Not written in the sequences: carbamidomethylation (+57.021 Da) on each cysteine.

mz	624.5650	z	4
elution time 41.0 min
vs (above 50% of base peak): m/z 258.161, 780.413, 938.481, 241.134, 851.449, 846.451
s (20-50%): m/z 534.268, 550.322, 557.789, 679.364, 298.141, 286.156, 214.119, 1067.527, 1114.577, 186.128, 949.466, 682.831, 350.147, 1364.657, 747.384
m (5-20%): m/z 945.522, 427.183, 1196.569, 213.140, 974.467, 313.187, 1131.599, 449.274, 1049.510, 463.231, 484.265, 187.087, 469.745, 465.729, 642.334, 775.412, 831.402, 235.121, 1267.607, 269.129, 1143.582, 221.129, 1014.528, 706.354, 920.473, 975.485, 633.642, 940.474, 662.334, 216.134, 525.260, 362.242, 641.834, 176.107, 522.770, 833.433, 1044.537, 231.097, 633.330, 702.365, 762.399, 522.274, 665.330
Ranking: {"WVVNVPHDIAPAEESATETSSKK": "high"}
Modifications: none; Chemical formula: C109H171N29O38; Error: -1.2 ppm; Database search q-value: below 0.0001
Ions assigned: y3 +SKK (362.242); y4 +S (449.274); y5 +T (550.322); y6 +E (679.364); y7 +T (780.413); y8 +A (851.449); y9 +S (938.481); y9(2+) (469.745); y10 +E (1067.527); y10(2+) (534.268); y11 +E (1196.569); y12 +A (1267.607); y13 +P (1364.657); y13(2+) (682.831); y18(2+) (949.466); b2 +WV (286.156); b10 (1131.599); y4-18(2+) (216.134); y6-17 (662.334); y7-18 (762.399); y8-18 (833.433); y9-18 (920.473); y10-18 (1049.510); y10-18(2+) (525.260); b8-17(2+) (465.729); b9-17(2+) (522.274); b10-17 (1114.577); b10-17(2+) (557.789); b12-17(2+) (641.834); b13-17(2+) (706.354); a2 (258.161); int(VN) (214.119); int(TE) (231.097); int(PH) (235.121); int(PAE) (298.141); int(VVN) (313.187); int(PHD) (350.147); int(PAEE) (427.183); int(PHDI) (463.231); b9-17(2+)+i (522.770); b12-17(2+)+i (642.334)

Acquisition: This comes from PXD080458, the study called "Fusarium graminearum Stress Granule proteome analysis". The biological source of the sample is Fusarium graminearum. Sample conditions: extract: stress granule-enriched fraction. The protein sample was treated with trypsin for digestion. MS instrument: Q Exactive.